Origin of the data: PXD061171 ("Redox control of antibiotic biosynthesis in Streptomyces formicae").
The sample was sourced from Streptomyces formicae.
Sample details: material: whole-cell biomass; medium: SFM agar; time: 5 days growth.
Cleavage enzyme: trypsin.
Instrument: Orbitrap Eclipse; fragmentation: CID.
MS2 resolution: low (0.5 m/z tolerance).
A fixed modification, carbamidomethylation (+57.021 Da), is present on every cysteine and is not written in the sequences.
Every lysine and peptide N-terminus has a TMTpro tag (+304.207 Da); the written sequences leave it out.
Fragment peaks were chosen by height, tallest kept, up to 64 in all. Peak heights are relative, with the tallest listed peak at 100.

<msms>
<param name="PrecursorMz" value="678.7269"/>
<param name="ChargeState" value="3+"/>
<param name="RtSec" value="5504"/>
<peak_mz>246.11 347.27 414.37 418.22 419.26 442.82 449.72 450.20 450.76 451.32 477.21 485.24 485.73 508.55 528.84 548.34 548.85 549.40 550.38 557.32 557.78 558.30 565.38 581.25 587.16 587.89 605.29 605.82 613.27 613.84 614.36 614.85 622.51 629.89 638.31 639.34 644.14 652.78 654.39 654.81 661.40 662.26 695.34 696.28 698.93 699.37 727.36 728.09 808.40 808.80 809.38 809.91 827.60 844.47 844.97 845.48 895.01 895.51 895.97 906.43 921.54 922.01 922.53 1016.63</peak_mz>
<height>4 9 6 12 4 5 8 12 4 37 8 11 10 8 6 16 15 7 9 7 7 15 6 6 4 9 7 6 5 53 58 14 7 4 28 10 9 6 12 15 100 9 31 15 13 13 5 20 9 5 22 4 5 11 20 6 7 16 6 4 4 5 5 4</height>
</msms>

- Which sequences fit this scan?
  IPAAAVAASGLIGGYATAR [confident]

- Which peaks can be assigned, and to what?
  246.11: y2
347.27: y3
418.22: y4
581.25: y5
638.31: y6
695.34: y7
808.40: y8
921.54: y9
827.60: b6
528.84: b9 2+
557.32: b10 2+
614.36: b11 2+
698.93: b13 2+
844.97: b16 2+
895.01: b17 2+
548.34: b10-H2O 2+
661.40: b12-H2O 2+
558.30: a3
419.26: y4 iso1
639.34: y6 iso1
696.28: y7 iso1

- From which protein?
  Arginine/ornithine antiporter ArcD (KY5_3021, A0A291Q8K9), residues 4 to 22.

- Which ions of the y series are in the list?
  y2, y3, y4, y5, y6, y7, y8 and y9.

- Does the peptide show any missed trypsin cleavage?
  No missed sites.